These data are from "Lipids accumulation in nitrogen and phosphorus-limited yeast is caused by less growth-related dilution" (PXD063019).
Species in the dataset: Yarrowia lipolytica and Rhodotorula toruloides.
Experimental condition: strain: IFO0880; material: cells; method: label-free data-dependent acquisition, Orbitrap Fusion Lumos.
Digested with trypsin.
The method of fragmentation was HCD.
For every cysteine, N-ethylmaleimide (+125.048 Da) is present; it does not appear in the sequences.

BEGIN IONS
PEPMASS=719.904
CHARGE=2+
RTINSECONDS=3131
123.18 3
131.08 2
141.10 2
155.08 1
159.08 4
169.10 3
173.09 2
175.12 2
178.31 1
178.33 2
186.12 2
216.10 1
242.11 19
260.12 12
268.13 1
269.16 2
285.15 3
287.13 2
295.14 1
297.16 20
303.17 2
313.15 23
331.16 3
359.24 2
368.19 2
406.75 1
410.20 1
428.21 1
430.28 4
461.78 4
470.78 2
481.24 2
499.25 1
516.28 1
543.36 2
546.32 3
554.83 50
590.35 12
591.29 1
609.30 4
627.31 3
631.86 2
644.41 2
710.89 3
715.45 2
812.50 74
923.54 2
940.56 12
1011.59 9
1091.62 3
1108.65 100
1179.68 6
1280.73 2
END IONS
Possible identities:
1. SATAPAQPATLAALR - very strong, 99%
PTMs: none | Calculated monoisotopic mass: 1437.7940 Da | Explained intensity: 95% | Backbone bonds with an ion: 12 of 14 | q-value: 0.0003
Identified fragments: 131.08 = a2+ | 141.10 = internal AP-CO | 155.08 = internal AT-H2O | 159.08 = b2+ | 169.10 = internal AP | 173.09 = internal AT | 175.12 = y1+ | 242.11 = b3-H2O+ | 260.12 = b3+ | 297.16 = internal PAQ | 303.17 = a4+ | 313.15 = b4-H2O+ | 331.16 = b4+ | 359.24 = y3+ | 368.19 = internal APAQ | 406.75 = y8++ | 410.20 = b5-H2O+ | 428.21 = b5+ | 430.28 = y4+ | 461.78 = y9-H2O++ | 470.78 = y9++ | 481.24 = b6-H2O+ | 499.25 = b6+ | 543.36 = y5+ | 546.32 = y11-NH3++ | 554.83 = y11++ | 590.35 = y12++ | 609.30 = b7-H2O+ | 627.31 = b7+ | 631.86 = y13-H2O++ | 644.41 = y6+ | 710.89 = precursor-H2O++ | 715.45 = y7+ | 812.50 = y8+ | 923.54 = y9-NH3+ | 940.56 = y9+ | 1011.59 = y10+ | 1091.62 = y11-NH3+ | 1108.65 = y11+ | 1179.68 = y12+ | 1280.73 = y13+